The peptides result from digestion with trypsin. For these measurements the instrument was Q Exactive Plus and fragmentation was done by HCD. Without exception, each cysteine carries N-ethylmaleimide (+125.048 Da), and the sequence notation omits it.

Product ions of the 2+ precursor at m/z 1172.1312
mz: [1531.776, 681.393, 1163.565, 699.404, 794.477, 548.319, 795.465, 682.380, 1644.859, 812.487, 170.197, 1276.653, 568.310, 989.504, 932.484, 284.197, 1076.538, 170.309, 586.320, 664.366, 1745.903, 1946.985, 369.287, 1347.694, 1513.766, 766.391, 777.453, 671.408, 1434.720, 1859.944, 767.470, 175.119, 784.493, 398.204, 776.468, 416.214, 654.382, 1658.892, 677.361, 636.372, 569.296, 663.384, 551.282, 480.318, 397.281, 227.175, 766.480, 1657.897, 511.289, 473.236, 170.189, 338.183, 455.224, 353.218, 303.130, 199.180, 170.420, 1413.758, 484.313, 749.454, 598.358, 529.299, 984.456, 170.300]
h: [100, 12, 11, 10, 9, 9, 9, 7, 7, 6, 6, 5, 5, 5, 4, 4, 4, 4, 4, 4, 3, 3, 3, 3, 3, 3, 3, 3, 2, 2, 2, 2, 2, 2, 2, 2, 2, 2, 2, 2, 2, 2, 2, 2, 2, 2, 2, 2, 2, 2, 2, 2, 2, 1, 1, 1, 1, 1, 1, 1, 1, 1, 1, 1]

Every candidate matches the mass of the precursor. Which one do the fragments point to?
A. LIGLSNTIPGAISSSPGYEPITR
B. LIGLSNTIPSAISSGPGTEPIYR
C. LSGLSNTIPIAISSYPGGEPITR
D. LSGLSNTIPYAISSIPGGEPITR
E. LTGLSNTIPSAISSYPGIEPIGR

Result: B, LIGLSNTIPSAISSGPGTEPIYR. b and y ion matches: 16 for A, 24 for B, 6 for C, 1 for D and 2 for E.

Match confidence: 99%
Fragment ions: y1 = 175.119; y2 = 338.183; y4 = 548.319; y5 = 677.361; y8 = 932.484; y9 = 989.504; y10 = 1076.538; y11 = 1163.565; y12 = 1276.653; y13 = 1347.694; y14 = 1434.720; y15 = 1531.776; y15(2+) = 766.391; y16 = 1644.859; y17 = 1745.903; y18 = 1859.944; y19 = 1946.985; b2 = 227.175; b3 = 284.197; b4 = 397.281; b5 = 484.313; b6 = 598.358; b7 = 699.404; b8 = 812.487; y15-H2O = 1513.766; b7-H2O = 681.393; b7-NH3 = 682.380; b8-H2O = 794.477; b8-NH3 = 795.465; a2 = 199.180; a4 = 369.287; a7 = 671.408; a8 = 784.493; internal SNT = 303.130; internal LSNT = 416.214